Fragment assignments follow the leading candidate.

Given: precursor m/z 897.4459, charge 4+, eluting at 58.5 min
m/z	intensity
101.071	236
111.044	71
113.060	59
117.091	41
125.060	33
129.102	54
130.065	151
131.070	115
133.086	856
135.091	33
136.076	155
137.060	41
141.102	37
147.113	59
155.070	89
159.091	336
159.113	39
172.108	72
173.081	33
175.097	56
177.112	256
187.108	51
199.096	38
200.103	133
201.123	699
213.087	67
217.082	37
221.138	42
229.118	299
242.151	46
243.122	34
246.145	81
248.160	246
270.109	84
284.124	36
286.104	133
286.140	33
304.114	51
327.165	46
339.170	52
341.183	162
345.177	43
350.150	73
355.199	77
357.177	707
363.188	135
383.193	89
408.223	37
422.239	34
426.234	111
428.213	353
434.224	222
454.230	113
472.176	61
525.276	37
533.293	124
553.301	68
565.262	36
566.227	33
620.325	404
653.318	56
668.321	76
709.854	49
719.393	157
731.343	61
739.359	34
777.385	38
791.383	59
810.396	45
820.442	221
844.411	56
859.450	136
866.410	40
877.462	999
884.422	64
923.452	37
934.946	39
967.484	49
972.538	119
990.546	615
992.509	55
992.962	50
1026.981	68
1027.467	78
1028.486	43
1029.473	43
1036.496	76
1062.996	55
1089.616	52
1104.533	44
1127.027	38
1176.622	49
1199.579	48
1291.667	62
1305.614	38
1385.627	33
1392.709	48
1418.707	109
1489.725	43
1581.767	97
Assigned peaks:
| m/z | ion |
|---|---|
| 147.113 | y(1) |
| 248.160 | y(2) |
| 363.188 | y(3) |
| 434.224 | y(4) |
| 533.293 | y(5) |
| 620.325 | y(6) |
| 719.393 | y(7) |
| 820.442 | y(8) |
| 877.462 | y(9) |
| 990.546 | y(10) |
| 1089.616 | y(11) |
| 1291.667 | y(13) |
| 1392.709 | y(14) |
| 229.118 | b(2) |
| 357.177 | b(3) |
| 428.213 | b(4) |
| 810.396 | b(8) |
| 923.452 | b(17)^2 |
| 129.102 | y(1)-18 |
| 345.177 | y(3)-18 |
| 859.450 | y(9)-18 |
| 972.538 | y(10)-18 |
| 339.170 | b(3)-18 |
| 201.123 | a(2) |
| 159.113 | internal SV-28 |
| 172.108 | internal QA-28 |
| 187.108 | internal SV |
| 200.103 | internal QA |
| 213.087 | internal PD |
| 217.082 | internal TD |
| 242.151 | internal IQ |
| 270.109 | internal PDG |
| 284.124 | internal APD |
| 286.104 | internal TDS-18 |
| 286.140 | internal DGL |
| 304.114 | internal TDS |
| 350.150 | internal YW |
| 383.193 | internal PDGL |
| 454.230 | internal PDGLA |
| 553.301 | internal PDGLAV |
| 566.227 | internal YWTD |
| 101.071 | Q immonium |
| 136.076 | Y immonium |
| 159.091 | W immonium |
Proposed sequence: DIQAPDGLAVDWIHSNIYWTDSVLGTVSVADTK (prob. 99%)
Monoisotopic mass: 3585.7627 Da; Mass error: -2.3 ppm; Intensity explained: 65%; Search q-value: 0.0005; Taxon: Homo sapiens; Order taken from the database: D1-I2, P5-L8, A9-I17, Y18-W19, D21-S22

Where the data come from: Sample organism: Homo sapiens. Experimental condition: material: cultured cells incubated with human plasma; treatment: human plasma and biotin (TurboID proximity labeling); extract: streptavidin pull-down of biotinylated proteins. The proteins had been digested by trypsin. For these measurements the instrument was Q Exactive and fragmentation was done by HCD.